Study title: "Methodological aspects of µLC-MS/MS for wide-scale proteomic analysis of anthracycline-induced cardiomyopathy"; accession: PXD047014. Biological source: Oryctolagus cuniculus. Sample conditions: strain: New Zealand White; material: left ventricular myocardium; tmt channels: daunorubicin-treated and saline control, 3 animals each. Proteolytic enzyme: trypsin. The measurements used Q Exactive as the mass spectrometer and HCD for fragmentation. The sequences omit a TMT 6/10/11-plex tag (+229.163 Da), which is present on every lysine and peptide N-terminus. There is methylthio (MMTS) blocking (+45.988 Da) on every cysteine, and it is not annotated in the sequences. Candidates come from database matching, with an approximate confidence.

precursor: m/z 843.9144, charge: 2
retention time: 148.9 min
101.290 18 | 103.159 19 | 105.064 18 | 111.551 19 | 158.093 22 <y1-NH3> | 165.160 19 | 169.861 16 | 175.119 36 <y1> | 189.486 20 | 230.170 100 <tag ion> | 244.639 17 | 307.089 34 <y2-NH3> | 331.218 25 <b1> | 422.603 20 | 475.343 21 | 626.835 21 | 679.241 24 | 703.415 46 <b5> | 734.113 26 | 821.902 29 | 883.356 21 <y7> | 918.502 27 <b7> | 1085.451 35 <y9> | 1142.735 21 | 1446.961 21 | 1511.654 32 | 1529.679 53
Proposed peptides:
#1 TGTLTTNQMSVCR, very high, 99%
Modified residues: only the fixed ones; Theoretical neutral mass: 1685.8102 Da; Precursor error: +2.4 ppm; Bonds covered: 6 of 12; Order not shown by the fragments: G2-L4, Q8-C12